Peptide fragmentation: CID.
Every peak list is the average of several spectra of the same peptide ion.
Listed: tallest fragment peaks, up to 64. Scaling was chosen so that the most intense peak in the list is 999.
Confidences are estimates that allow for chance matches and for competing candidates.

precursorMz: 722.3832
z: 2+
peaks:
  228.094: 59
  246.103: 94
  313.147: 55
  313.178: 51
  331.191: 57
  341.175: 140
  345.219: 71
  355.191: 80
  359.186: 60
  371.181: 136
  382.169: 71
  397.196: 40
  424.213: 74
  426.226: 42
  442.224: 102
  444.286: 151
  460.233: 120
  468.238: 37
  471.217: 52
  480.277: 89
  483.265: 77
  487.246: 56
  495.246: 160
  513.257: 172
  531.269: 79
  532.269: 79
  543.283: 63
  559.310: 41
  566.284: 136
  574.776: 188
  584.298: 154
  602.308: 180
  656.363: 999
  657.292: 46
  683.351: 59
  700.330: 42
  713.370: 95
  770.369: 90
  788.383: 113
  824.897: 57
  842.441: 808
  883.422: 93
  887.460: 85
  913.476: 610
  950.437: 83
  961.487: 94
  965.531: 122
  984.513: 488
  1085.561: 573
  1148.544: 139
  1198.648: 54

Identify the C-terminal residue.
R, arginine.

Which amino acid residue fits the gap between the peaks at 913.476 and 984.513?
The spacing comes out at 71.037. That corresponds to alanine (A), residue mass 71.037.

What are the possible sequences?
SASITAAWPDVGIR
Confidence: very strong
Next best: -

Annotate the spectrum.
ion	m/z
b3-H2O	228.09
b3	246.10
a4	331.19
b4-H2O	341.18
y3	345.22
b4	359.19
b5-H2O	442.22
y4	444.29
b5	460.23
b6-H2O	513.26
b6	531.27
y10 2+	543.28
y5	559.31
b7-H2O	584.30
b7	602.31
y6	656.36
precursor-H2O 2+	713.37
b8-H2O	770.37
b8	788.38
y7	842.44
y8	913.48
y9	984.51
y10	1085.56
y11	1198.65

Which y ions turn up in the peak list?
y3, y4, y5, y6, y7, y8, y9, y10 and y11.